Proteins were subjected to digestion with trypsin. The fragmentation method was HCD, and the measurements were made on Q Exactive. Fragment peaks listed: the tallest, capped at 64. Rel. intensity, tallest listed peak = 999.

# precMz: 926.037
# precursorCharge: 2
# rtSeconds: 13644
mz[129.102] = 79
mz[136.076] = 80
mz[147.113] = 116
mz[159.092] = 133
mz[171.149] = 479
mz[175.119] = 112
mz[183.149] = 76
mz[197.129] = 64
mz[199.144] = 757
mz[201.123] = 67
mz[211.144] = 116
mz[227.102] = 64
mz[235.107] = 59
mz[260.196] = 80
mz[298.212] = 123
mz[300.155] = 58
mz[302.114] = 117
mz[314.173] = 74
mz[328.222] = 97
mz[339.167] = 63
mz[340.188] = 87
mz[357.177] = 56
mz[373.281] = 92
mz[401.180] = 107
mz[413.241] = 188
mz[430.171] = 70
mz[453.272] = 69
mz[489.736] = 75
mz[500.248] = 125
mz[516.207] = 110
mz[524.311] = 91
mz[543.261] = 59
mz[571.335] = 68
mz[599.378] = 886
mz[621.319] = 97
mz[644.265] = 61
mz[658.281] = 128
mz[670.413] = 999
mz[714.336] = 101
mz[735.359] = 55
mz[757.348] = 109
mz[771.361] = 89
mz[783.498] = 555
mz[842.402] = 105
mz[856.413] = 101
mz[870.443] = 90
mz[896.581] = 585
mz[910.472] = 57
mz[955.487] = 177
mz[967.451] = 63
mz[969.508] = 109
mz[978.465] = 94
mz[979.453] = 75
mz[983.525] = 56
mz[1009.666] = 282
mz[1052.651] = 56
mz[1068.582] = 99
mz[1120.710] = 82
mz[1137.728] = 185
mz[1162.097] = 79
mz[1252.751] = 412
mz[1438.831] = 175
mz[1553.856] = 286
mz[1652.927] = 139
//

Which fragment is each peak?
147.113 -> y1, 260.196 -> y2, 373.281 -> y3, 599.378 -> y5, 670.413 -> y6, 783.498 -> y7, 896.581 -> y8, 1009.666 -> y9, 1137.728 -> y10, 1252.751 -> y11, 1438.831 -> y12, 1553.856 -> y13, 1652.927 -> y14, 199.144 -> b2, 298.212 -> b3, 413.241 -> b4, 842.402 -> b7, 955.487 -> b8, 1068.582 -> b9, 129.102 -> y1-H2O, 171.149 -> a2, 227.102 -> int PE, 302.114 -> int DW, 314.173 -> int VVD, 340.188 -> int PEL, 357.177 -> int DQL, 401.180 -> int VDW, 430.171 -> int WDQ, 453.272 -> int PELL, 500.248 -> int VVDW, 516.207 -> int VDWD, 159.092 -> immonium W

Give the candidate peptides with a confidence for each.
VVVDWDQLLIAPELLK [99%]

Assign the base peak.
That's y6 at m/z 670.413, in other words the last 6 residues (APELLK), charge 1+.

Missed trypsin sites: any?
It has none.